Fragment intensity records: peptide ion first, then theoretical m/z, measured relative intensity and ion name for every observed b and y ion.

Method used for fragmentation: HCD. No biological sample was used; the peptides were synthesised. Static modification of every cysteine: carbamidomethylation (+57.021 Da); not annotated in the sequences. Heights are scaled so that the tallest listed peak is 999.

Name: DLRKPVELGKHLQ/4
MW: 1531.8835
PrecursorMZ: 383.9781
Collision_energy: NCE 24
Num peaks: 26
147.076 340 y(1)
229.118 60 b(2)
257.161 30 b(4)²⁺
260.160 150 y(2)
291.672 20 y(5)²⁺
305.687 40 b(5)²⁺
340.866 460 y(9)³⁺
348.214 160 y(6)²⁺
355.221 999 b(6)²⁺
385.219 50 b(3)
412.735 60 y(7)²⁺
419.743 270 b(7)²⁺
425.251 450 b(11)³⁺
435.598 110 y(11)³⁺
462.269 270 y(8)²⁺
462.945 869 b(12)³⁺
473.293 50 y(12)³⁺
476.285 70 b(8)²⁺
510.795 250 y(9)²⁺
513.314 240 b(4)
568.843 100 b(10)²⁺
582.336 100 y(5)
610.367 20 b(5)
637.372 40 b(11)²⁺
695.420 20 y(6)
824.462 30 y(7)

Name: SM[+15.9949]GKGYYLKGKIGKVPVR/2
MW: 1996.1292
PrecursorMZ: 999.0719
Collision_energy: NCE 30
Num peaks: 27
175.119 180 y(1)
235.075 90 b(2)
292.096 60 b(3)
371.240 519 y(3)
470.309 130 y(4)
477.213 60 b(5)
640.276 140 b(6)
655.425 350 y(6)
760.969 90 y(13)²⁺
768.509 220 y(7)
789.480 230 y(14)²⁺
803.339 120 b(7)
853.527 140 y(15)²⁺
882.038 529 y(16)²⁺
896.604 120 y(8)
916.423 180 b(8)
953.625 999 y(9)
1044.518 140 b(9)
1081.720 569 y(10)
1194.804 420 y(11)
1229.635 60 b(11)
1342.719 70 b(12)
1357.868 340 y(12)
1520.931 100 y(13)
1577.953 320 y(14)
1626.904 70 b(15)
1763.069 70 y(16)

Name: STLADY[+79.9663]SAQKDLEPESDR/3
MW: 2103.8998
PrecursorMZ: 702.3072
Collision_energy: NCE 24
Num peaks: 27
175.119 30 y(1)
189.087 130 b(2)
302.140 170 y(5)²⁺
302.171 70 b(3)
366.662 10 y(6)²⁺
373.208 70 b(4)
377.178 10 y(3)
488.235 10 b(5)
544.765 60 y(9)²⁺
603.273 440 y(5)
608.794 30 y(10)²⁺
630.761 150 b(11)²⁺
644.312 30 y(11)²⁺
687.303 50 b(12)²⁺
687.828 70 y(12)²⁺
732.316 130 y(6)
751.824 110 b(13)²⁺
809.343 140 y(13)²⁺
845.400 30 y(7)
866.857 509 y(14)²⁺
902.375 999 y(15)²⁺
958.917 529 y(16)²⁺
960.427 40 y(8)
1017.392 10 b(9)
1088.522 10 y(9)
1260.514 10 b(11)
1502.641 40 b(13)

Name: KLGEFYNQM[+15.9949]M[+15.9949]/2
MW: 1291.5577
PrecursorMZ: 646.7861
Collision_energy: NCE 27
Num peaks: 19
166.053 999 y(1)
242.186 130 b(2)
299.208 50 b(3)
313.089 959 y(2)
426.716 80 b(7)²⁺
428.250 280 b(4)
441.147 220 y(3)
490.745 190 b(8)²⁺
555.190 330 y(4)
564.263 180 b(9)²⁺
575.319 360 b(5)
718.253 190 y(5)
738.382 529 b(6)
852.425 430 b(7)
865.322 130 y(6)
980.484 679 b(8)
994.365 20 y(7)
1051.386 70 y(8)
1127.519 420 b(9)

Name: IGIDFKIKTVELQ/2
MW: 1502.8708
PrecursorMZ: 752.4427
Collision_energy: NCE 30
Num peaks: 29
147.076 999 y(1)
171.113 150 b(2)
260.160 509 y(2)
284.197 70 b(3)
389.203 30 y(3)
399.224 190 b(4)
488.271 20 y(4)
508.811 30 b(9)²⁺
546.292 60 b(5)
553.334 50 y(9)²⁺
558.345 30 b(10)²⁺
589.319 20 y(5)
610.848 90 y(10)²⁺
622.866 130 b(11)²⁺
667.390 70 y(11)²⁺
674.387 120 b(6)
679.408 200 b(12)²⁺
695.901 140 y(12)²⁺
717.414 160 y(6)
787.471 190 b(7)
830.498 170 y(7)
915.566 50 b(8)
958.593 120 y(8)
1016.614 30 b(9)
1105.662 80 y(9)
1115.682 90 b(10)
1220.688 100 y(10)
1244.725 260 b(11)
1357.809 90 b(12)

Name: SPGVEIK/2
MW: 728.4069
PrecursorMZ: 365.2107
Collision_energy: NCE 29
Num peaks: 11
147.113 310 y(1)
185.092 150 b(2)
242.114 50 b(3)
260.197 370 y(2)
321.695 999 y(6)²⁺
341.182 10 b(4)
389.239 80 y(3)
470.225 30 b(5)
488.308 100 y(4)
545.329 769 y(5)
642.382 130 y(6)

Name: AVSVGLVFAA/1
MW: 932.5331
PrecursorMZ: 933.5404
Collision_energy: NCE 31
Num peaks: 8
171.113 174 b(2)
258.145 275 b(3)
308.160 217 y(3)
357.213 622 b(4)
414.235 420 b(5)
527.319 999 b(6)
626.387 275 b(7)
773.456 72 b(8)

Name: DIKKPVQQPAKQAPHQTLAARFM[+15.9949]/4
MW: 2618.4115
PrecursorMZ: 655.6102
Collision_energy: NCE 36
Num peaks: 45
166.053 344 y(1)
229.118 333 b(2)
306.152 80 y(5)²⁺
313.122 172 y(2)
357.213 115 b(3)
362.694 57 y(6)²⁺
405.248 126 b(7)²⁺
469.223 103 y(3)
469.277 103 b(8)²⁺
478.281 103 b(13)³⁺
485.308 218 b(4)
510.631 34 b(14)³⁺
540.260 390 y(4)
545.777 207 y(9)²⁺
553.322 92 b(10)²⁺
556.318 138 b(15)³⁺
561.631 218 y(15)³⁺
582.361 103 b(5)
594.303 413 y(10)²⁺
599.004 207 b(16)³⁺
611.297 792 y(5)
629.822 115 y(11)²⁺
632.687 69 b(17)³⁺
647.004 46 y(17)³⁺
680.027 46 y(18)³⁺
681.429 92 b(6)
693.851 115 y(12)²⁺
712.377 838 y(19)³⁺
716.917 69 b(13)²⁺
724.381 586 y(6)
755.076 344 y(20)³⁺
757.898 264 y(13)²⁺
793.417 195 y(14)²⁺
797.774 80 y(21)³⁺
809.488 103 b(7)
825.429 999 y(7)
835.469 69 y(22)³⁺
841.943 976 y(15)²⁺
937.547 103 b(8)
948.526 69 b(17)²⁺
953.487 368 y(8)
970.002 57 y(17)²⁺
1090.546 69 y(9)
1187.599 264 y(10)
1258.636 69 y(11)

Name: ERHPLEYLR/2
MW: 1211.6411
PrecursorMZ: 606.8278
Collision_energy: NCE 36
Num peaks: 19
175.119 519 y(1)
286.151 410 b(2)
288.203 50 y(2)
317.177 20 b(5)²⁺
381.698 140 b(6)²⁺
395.727 40 y(6)²⁺
423.210 120 b(3)
451.266 240 y(3)
463.230 110 b(7)²⁺
464.256 150 y(7)²⁺
542.307 460 y(8)²⁺
580.309 100 y(4)
633.347 100 b(5)
693.393 90 y(5)
762.389 280 b(6)
790.446 999 y(6)
925.453 160 b(7)
927.505 549 y(7)
1038.537 80 b(8)